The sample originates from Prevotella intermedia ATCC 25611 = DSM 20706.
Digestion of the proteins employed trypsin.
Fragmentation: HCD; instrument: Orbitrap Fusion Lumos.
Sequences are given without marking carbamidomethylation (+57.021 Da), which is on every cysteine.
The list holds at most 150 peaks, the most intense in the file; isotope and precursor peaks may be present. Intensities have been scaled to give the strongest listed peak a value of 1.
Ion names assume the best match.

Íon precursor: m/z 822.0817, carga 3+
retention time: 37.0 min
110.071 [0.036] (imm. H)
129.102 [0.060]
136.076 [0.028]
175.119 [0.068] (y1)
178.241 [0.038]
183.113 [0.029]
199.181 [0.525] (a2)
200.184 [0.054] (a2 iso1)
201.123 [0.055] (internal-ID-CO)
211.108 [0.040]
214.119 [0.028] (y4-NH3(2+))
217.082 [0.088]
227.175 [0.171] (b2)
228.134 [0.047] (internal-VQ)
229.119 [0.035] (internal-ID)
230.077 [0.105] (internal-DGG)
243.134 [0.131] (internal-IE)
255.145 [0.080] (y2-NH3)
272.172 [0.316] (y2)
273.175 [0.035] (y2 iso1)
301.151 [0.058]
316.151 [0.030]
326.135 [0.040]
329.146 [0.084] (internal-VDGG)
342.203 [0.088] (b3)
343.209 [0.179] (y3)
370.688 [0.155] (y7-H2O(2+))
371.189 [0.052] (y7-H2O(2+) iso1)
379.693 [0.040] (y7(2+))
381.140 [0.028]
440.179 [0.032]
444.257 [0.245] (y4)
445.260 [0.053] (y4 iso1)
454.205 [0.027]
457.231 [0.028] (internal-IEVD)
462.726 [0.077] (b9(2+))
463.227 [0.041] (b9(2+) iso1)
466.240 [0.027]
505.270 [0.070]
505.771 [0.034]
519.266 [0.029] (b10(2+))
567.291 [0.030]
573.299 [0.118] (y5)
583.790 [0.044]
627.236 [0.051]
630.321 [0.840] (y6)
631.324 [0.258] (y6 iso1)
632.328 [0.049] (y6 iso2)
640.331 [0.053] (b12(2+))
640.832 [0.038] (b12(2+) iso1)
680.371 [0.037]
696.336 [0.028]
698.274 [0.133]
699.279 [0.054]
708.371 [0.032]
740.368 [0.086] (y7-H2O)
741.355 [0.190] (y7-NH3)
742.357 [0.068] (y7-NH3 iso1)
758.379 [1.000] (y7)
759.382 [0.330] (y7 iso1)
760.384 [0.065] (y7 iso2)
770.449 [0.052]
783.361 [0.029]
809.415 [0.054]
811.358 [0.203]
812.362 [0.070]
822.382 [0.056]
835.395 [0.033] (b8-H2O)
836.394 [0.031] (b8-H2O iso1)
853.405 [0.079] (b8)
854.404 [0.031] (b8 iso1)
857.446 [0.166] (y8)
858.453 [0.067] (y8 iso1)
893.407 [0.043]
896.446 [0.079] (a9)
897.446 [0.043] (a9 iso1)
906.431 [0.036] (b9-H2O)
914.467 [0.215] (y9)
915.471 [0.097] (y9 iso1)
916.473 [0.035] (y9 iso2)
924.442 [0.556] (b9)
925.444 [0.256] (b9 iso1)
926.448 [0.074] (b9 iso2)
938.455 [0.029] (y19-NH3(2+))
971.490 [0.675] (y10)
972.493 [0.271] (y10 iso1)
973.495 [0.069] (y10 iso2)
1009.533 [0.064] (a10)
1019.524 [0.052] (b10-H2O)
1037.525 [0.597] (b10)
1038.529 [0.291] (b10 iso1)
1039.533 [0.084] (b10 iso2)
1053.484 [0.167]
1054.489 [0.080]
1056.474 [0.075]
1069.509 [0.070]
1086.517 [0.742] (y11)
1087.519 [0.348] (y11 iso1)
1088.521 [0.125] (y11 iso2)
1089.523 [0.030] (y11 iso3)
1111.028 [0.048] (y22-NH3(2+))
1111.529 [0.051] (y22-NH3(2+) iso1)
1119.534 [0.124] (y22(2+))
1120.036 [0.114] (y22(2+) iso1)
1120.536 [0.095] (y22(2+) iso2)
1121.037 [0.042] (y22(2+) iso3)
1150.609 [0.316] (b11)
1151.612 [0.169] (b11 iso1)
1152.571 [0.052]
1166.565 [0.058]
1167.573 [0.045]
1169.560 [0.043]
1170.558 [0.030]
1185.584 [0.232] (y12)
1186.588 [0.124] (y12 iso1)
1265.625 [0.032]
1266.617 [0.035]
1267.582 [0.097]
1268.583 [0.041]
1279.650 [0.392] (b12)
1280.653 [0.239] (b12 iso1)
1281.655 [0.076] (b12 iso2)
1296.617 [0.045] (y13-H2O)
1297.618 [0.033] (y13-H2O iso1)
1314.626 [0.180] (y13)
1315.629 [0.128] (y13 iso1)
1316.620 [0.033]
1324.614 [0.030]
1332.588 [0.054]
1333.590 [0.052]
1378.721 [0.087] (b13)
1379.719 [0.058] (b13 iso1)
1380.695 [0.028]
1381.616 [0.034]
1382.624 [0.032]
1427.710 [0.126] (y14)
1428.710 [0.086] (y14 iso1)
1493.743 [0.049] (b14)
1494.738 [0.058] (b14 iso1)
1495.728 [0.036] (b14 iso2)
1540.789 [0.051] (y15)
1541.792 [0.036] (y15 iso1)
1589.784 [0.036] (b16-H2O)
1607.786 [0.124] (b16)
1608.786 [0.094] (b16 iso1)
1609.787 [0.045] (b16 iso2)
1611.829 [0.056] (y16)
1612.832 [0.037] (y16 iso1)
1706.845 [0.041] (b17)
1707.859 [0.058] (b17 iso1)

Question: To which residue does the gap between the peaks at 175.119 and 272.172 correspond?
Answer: Observed difference: 97.053. Matching residue: proline (P). Residue mass: 97.053.

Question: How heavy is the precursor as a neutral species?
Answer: Neutral mass: 2463.223 Da; formula: (m/z − 1.00728) × 3.

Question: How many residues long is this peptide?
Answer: 24 residues.

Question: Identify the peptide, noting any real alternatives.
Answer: LIDETGSHAIIEVDGGVQGETAPR
Reliability: 99%

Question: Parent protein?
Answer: Ribulose-phosphate 3-epimerase (rpe, A0A2D3L4B5), residues 162 to 185.

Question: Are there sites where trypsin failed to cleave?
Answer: None.

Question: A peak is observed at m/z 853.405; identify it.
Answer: The ion b8 accounts for m/z 853.405: the first 8 residues (LIDETGSH), charge 1+.